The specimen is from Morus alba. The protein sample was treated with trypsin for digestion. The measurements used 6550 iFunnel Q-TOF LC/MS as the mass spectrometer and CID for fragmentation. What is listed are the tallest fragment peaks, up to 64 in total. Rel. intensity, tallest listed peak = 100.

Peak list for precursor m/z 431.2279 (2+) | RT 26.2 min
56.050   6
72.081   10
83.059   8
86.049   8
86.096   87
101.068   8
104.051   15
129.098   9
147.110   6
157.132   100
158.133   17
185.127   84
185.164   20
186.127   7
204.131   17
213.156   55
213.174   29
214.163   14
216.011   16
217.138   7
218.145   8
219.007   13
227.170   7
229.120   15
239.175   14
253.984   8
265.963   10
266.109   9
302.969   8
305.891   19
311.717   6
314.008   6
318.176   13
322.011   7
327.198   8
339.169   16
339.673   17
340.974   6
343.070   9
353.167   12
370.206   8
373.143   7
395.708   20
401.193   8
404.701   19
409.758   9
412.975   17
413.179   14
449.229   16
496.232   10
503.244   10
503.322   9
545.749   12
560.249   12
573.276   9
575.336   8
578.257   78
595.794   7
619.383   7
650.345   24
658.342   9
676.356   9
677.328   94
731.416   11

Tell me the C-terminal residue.
K, lysine.

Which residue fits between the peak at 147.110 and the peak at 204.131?
Observed difference: 57.021. Matching residue: glycine (G). Residue mass: 57.021.

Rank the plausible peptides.
ALVEMNGK, probability 98%

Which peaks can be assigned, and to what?
72.081: imm(V)
86.096: imm(L/I)
104.051: imm(M)
147.110: y1
157.132: a2
185.127: b2
204.131: y2
318.176: y3
339.169: y6^2
395.708: y7^2
560.249: y5-H2O
578.257: y5
677.328: y6

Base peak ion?
m/z 157.132, ion a2, the first 2 residues (AL), charge 1+, minus CO.

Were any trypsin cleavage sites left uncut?
No.

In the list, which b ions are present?
b2.